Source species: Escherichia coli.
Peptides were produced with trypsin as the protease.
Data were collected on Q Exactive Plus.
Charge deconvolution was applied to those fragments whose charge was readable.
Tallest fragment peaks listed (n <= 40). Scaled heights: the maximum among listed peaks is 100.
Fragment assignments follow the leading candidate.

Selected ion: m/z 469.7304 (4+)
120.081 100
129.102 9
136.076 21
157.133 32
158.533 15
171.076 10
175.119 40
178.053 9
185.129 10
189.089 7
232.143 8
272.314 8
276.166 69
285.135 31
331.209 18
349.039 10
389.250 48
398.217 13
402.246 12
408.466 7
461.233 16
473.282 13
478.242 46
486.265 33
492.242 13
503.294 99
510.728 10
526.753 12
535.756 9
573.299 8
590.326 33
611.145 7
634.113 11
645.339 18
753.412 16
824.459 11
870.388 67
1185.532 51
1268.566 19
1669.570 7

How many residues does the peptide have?
It contains 16 residues.

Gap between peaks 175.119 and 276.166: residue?
Here the gap is 101.047, a match for threonine (T) with its residue mass of 101.048.

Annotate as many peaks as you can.
y1 +R 175.119, y2 +T 276.166, y3 +L 389.250, y4 +N 503.294, y5 +S 590.326, b2 +FH 285.135, b3 +L 398.217, b7 870.388, b8^2 +L 492.242, b9^2 +S 535.756, b10 +D 1185.532, y4-NH3 486.265, y5-NH3 573.299, b9-H2O^2 526.753, b11-H2O 1268.566, int TS-H2O 171.076, int TS 189.089, immonium F 120.081, immonium Y 136.076

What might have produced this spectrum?
FHLHYGDLSDTSNLTR, very strong, 99%

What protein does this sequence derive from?
GDP-mannose 4,6-dehydratase (gmd, P0AC90), residues 58 to 73.

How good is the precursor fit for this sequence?
Theory gives m/z 469.7301; the error is then +0.7 ppm.

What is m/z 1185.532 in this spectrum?
The ion at m/z 1185.532 is b10, corresponding to the first 10 residues (FHLHYGDLSD), charge 1+.

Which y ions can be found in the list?
y1, y2, y3, y4 and y5.